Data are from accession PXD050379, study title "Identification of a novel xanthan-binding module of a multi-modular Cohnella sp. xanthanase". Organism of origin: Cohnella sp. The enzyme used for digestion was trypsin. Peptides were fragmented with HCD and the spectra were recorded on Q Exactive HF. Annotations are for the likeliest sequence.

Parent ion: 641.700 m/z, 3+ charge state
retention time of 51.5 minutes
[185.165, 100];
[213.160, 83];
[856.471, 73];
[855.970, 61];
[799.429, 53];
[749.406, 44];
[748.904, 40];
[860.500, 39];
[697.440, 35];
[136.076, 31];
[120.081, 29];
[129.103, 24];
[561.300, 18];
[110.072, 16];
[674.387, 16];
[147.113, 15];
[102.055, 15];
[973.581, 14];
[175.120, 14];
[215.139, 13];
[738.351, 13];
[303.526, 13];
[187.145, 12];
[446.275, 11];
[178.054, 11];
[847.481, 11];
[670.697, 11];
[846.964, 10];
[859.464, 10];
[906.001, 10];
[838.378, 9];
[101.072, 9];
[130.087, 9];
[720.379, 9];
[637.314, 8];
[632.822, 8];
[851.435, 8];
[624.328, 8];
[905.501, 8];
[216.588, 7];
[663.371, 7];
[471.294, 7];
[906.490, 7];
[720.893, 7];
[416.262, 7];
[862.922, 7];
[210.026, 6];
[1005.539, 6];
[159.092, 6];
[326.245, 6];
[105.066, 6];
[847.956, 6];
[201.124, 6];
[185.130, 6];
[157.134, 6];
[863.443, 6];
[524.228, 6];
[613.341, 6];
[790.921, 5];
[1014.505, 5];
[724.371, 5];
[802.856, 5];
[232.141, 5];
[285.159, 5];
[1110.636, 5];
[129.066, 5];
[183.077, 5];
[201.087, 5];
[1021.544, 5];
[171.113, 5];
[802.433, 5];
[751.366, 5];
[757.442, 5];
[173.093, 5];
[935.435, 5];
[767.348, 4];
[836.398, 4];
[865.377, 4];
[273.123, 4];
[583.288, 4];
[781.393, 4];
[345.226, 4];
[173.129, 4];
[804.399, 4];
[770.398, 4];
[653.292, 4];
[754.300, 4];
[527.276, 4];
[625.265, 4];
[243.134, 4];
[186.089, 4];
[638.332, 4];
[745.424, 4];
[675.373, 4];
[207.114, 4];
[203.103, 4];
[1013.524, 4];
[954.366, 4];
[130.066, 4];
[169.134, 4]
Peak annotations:
175.120,y1 +R
232.141,y2 +G
345.226,y3 +I
416.262,y4 +A
697.440,y7 +PAL
860.500,y8 +Y
973.581,y9 +I
1110.636,y10 +H
663.371,y13++ +TGG
748.904,y16++ +GGG
799.429,y17++ +T
855.970,y18++ +L
905.501,y19++ +V
213.160,b2 +IV
326.245,b3 +L
790.921,y17-NH3++
846.964,y18-H2O++
185.165,a2
157.134,internal-AL-CO
171.113,internal-IG
185.130,internal-AL
187.145,internal-LT-CO
215.139,internal-LT
110.072,imm(H)
136.076,imm(Y)
749.406,y16++ isotope
856.471,y18++ isotope
906.001,y19++ isotope
Possible identities:
* IVLTGGGTGGHIYPALAIGR, probability 0.99
Elemental formula: C87H143N25O24; Calculated mass: 1922.0738 Da; Bond coverage: 13 of 19; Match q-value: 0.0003; Protein: UDP-N-acetylglucosamine--N-acetylmuramyl-(pentapeptide) pyrophosphoryl-undecaprenol N-acetylglucosamine transferase (murG, A0ABT6TI88); Protein positions: 3-22; Residues the ladder does not order: T8-G10, P14-L16